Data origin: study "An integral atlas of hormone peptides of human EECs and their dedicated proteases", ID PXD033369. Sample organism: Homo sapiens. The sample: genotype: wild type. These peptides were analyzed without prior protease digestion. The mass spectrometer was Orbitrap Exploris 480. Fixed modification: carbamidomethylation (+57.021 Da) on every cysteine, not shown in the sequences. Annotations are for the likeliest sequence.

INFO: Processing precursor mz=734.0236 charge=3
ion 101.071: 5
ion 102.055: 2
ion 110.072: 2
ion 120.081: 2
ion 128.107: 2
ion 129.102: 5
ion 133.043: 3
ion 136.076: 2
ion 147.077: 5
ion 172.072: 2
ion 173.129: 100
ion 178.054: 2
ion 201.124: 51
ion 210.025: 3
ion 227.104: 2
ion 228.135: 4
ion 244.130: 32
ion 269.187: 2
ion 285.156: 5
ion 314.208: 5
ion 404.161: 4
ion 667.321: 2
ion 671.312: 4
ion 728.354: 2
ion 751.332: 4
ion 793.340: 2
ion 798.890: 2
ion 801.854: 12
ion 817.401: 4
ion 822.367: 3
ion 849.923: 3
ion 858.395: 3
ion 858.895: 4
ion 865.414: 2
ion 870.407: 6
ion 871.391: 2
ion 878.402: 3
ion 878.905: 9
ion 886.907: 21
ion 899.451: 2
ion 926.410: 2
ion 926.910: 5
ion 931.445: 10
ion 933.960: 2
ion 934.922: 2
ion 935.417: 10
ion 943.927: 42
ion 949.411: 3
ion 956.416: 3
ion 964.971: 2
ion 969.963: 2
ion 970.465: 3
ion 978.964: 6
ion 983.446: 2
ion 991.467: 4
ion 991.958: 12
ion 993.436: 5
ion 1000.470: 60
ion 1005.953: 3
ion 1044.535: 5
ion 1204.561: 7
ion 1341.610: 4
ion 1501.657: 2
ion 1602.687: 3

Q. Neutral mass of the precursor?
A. The m/z less the proton mass (1.00728), all multiplied by 3, is 2199.049 Da.

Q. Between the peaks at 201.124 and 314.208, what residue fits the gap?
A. Between the peaks lies a gap of 113.084, matching leucine or isoleucine (L/I), for which the residue mass is 113.084.

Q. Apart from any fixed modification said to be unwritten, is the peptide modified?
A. No modifications to list.

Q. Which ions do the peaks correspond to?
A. y1 +Q = 147.077 | y2 +P = 244.130 | y3 +C = 404.161 | y7 = 817.401 | y8 +N = 931.445 | y9 +I = 1044.535 | y10 +C = 1204.561 | y11 +H = 1341.610 | y11 2+ = 671.312 | y12 +C = 1501.657 | y12 2+ = 751.332 | y13 +T = 1602.687 | y13 2+ = 801.854 | y14 2+ +I = 858.395 | y15 2+ +G = 886.907 | y16 2+ +N = 943.927 | y17 2+ +I = 1000.470 | b2 +TV = 201.124 | b3 +I = 314.208 | b14 2+ = 798.890 | b17 2+ +LSC = 978.964 | y2-NH3 = 227.104 | y13-NH3 2+ = 793.340 | y16-H2O 2+ = 934.922 | y16-NH3 2+ = 935.417 | y17-H2O 2+ = 991.467 | y17-NH3 2+ = 991.958 | b17-H2O 2+ = 969.963 | a2 = 173.129 | int. NG = 172.072 | int. IN = 228.135 | int. ING = 285.156 | imm Q = 101.071 | imm H = 110.072 | imm C(cam) = 133.043 | y14 2+ isotope = 858.895 | b17-H2O 2+ isotope = 970.465

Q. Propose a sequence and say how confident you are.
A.
- TVINGITCHCINGRLSCPQ 0.99

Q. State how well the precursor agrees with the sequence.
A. The theoretical m/z is 734.0188, which gives an error of +6.5 ppm.